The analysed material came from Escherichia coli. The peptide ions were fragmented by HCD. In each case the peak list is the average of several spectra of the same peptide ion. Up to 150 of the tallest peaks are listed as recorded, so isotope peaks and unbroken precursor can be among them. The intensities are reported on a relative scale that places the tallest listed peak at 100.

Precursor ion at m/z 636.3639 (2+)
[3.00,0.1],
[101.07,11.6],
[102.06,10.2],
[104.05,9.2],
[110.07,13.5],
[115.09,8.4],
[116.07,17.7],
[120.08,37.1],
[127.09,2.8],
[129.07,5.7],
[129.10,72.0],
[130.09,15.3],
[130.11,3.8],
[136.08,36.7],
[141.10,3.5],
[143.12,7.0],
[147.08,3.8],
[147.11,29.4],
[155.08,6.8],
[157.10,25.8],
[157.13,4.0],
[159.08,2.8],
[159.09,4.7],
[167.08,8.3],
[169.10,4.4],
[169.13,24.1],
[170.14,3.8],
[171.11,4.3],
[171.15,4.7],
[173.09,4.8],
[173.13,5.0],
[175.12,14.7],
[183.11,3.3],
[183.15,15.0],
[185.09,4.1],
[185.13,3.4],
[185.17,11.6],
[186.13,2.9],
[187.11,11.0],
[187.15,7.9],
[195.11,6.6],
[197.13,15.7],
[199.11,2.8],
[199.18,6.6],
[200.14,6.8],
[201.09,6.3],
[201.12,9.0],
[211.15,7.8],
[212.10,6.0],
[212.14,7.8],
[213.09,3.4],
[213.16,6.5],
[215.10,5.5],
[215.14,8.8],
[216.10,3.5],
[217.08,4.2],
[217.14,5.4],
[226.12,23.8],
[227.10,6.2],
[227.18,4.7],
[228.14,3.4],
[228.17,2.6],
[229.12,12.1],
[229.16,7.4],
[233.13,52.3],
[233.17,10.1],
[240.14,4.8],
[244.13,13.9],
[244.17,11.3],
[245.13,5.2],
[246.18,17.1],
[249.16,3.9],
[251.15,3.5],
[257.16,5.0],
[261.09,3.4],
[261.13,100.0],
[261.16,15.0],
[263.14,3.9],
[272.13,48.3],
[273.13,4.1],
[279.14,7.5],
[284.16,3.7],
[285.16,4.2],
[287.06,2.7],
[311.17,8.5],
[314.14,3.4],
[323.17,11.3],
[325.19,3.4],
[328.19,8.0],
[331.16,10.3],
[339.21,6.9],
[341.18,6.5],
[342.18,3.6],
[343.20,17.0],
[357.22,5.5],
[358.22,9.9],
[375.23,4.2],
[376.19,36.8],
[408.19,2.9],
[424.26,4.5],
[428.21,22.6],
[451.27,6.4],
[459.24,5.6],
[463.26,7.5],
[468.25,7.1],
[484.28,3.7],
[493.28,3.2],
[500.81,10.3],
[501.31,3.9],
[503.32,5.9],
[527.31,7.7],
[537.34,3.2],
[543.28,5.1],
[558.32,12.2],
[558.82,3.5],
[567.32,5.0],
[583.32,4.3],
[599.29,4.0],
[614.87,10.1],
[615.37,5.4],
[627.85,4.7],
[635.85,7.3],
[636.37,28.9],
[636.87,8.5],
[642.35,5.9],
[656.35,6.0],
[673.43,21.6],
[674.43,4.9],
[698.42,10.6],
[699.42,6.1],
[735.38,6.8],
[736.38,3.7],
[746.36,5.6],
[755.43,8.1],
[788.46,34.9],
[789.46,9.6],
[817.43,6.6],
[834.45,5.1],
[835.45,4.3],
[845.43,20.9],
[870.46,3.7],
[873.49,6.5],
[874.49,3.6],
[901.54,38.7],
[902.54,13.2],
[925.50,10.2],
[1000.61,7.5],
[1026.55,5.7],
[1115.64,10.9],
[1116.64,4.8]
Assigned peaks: y1 +K (147.11), y2 +V (246.18), y3 +E (375.23), y4 +K (503.32), y6 +GL (673.43), y7 +D (788.46), y8 +L (901.54), y8++ (451.27), y9 +V (1000.61), y9++ (500.81), y10 +D (1115.64), y10++ (558.32), b1 +[+43.0058]-L (157.10), b2 +D (272.13), b4 +VL (484.28), b9 (1026.55), y1-NH3 (130.09), y2-H2O (228.17), y2-NH3 (229.16), y3-H2O (357.22), a1 (129.10), a2 (244.13), a3 (343.20), parent-NH3++ (627.85), parent++ (636.37), DVL internal (328.19), immonium E (102.06), a1 M+1 (130.11), a2 M+1 (245.13), b2 M+1 (273.13), y9++ M+1 (501.31), y10++ M+1 (558.82), parent++ M+1 (636.87), y6 M+1 (674.43), y7 M+1 (789.46), y8 M+1 (902.54), y10 M+1 (1116.64)
Top hit: [+43.0058]-LDVLDGLKEVK
Posterior probability: 0.99
Modified residues: carbamylation on the N-terminus | Molecular formula: C56H98N14O19 | Bond coverage: 9 of 10